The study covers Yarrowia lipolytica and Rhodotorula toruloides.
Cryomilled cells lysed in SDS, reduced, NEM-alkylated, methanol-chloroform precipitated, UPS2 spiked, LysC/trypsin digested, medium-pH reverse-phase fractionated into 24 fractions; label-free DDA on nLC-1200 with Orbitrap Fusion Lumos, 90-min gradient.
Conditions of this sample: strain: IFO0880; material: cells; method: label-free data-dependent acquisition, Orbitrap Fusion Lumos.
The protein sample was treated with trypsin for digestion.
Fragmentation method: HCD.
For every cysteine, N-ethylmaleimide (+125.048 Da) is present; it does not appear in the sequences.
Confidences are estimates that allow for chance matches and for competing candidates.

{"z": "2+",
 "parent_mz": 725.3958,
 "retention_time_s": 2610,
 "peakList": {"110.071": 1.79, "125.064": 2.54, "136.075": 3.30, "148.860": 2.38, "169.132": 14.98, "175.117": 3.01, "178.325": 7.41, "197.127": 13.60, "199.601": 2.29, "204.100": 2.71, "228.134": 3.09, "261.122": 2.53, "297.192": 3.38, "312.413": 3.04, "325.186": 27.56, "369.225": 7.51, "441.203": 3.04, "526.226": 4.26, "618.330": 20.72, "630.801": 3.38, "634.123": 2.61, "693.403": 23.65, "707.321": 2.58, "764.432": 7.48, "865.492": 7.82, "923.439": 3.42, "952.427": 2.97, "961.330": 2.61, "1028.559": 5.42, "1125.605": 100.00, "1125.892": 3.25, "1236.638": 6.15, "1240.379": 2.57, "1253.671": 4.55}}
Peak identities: 175.12 [y1], 369.23 [y3], 693.40 [y6], 764.43 [y7], 865.49 [y8], 1028.56 [y9], 1125.61 [y10], 1253.67 [y11], 197.13 [b2], 325.19 [b3], 1236.64 [y11-NH3], 618.33 [y11-H2O++], 169.13 [a2], 297.19 [a3], 228.13 [VQ internal], 261.12 [PY internal], 136.08 [Y immonium]
Top candidate: PVQPYTAPVQPPR - high
Modified residues: none
Chemical formula: C67H104N18O18
Precursor error: -0.4 ppm
Intensity explained: 83%
Backbone bonds with an ion: 8 of 12
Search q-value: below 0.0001
Stretches of unproven order: P1-V2, P8-Q10